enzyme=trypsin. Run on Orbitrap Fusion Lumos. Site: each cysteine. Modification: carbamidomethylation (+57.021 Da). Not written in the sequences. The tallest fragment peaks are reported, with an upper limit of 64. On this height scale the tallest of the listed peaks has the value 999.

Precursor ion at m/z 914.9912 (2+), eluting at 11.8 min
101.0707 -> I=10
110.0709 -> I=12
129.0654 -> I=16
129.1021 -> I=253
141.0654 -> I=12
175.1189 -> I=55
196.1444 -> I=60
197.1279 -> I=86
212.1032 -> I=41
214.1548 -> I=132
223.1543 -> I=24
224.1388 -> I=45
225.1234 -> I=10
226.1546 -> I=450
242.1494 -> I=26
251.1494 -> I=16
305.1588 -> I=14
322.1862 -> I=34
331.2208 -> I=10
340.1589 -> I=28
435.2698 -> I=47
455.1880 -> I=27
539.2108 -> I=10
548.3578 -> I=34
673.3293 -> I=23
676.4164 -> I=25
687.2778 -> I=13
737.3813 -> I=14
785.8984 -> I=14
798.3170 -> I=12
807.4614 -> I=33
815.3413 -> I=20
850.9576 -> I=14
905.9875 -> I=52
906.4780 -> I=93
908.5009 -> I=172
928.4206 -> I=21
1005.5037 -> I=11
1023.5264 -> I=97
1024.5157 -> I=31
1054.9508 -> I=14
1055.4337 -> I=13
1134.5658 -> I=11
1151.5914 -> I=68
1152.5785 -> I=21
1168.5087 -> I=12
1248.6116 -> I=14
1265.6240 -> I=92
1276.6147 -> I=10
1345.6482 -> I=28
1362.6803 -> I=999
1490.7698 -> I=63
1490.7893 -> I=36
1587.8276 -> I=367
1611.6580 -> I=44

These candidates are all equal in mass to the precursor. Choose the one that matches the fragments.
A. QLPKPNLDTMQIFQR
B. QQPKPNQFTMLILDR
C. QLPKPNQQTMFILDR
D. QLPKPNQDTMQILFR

Best fit: D

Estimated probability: 99%
Fragment annotation:
- 175.1189: y1
- 322.1862: y2
- 435.2698: y3
- 548.3578: y4
- 676.4164: y5
- 807.4614: y6
- 908.5009: y7
- 1023.5264: y8
- 1151.5914: y9
- 1265.6240: y10
- 1362.6803: y11
- 1490.7698: y12
- 1587.8276: y13
- 850.9576: y14++
- 242.1494: b2
- 305.1588: y2-NH3
- 1134.5658: y9-NH3
- 1248.6116: y10-NH3
- 1345.6482: y11-NH3
- 673.3293: y11-NH3++
- 737.3813: y12-NH3++
- 785.8984: y13-NH3++
- 224.1388: b2-H2O
- 225.1234: b2-NH3
- 1005.5037: b9-NH3
- 101.0707: a1
- 214.1548: a2
- 905.9875: prec-H2O++
- 906.4780: prec-NH3++
- 212.1032: int PN
- 226.1546: int PK
- 340.1589: int PNQ
- 455.1880: int PNQD
- 687.2778: int PNQDTM